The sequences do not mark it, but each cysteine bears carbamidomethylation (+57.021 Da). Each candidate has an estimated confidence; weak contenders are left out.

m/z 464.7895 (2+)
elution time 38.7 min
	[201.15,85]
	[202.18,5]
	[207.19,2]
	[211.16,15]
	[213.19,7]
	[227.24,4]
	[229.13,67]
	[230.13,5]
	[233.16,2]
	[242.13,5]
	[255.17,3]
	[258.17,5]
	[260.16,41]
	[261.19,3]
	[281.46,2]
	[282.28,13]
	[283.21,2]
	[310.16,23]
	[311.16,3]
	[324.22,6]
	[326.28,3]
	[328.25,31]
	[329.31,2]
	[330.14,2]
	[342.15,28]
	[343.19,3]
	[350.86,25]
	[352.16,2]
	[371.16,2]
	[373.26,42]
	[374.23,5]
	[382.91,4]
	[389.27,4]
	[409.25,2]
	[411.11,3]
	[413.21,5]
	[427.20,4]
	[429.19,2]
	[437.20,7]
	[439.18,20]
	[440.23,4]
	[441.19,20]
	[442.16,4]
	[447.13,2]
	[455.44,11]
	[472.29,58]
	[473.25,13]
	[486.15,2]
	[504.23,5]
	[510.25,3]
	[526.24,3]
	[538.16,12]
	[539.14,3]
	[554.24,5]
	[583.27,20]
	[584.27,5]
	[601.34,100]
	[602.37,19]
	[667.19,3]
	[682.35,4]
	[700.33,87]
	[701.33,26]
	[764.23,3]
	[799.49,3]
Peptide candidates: {"EVVEVLIK": "firm, 99%"}
Calculated mass: 927.5641 Da
Mass error: +0.4 ppm
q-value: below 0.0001
Protein match: Sulfate adenylyltransferase (sat, O34764)
Location: 364-371
Species: Bacillus subtilis
Order not fixed by the main ion series: I7-K8
Ions assigned: 201.15 is a2, 211.16 is b2-H2O, 229.13 is b2, 242.13 is y2-H2O, 260.16 is y2, 310.16 is b3-H2O, 328.25 is b3, 350.86 is y6++, 373.26 is y3, 374.23 is y3 isotope, 439.18 is b4-H2O, 440.23 is b4-H2O isotope, 472.29 is y4, 473.25 is y4 isotope, 538.16 is b5-H2O, 539.14 is b5-H2O isotope, 583.27 is y5-H2O, 601.34 is y5, 602.37 is y5 isotope, 682.35 is y6-H2O, 700.33 is y6, 701.33 is y6 isotope, 799.49 is y7

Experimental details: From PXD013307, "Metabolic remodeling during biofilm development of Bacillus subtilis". In terms of species, the sample is from Bacillus subtilis subsp. subtilis NCIB 3610 = ATCC 6051 = DSM 10. The sample: strain: NCIB 3610; material: pellicle biofilm cells; time: 32 h. Protease for the digest: trypsin. Fragmented using HCD. Fragment m/z values are accurate only to about 0.5.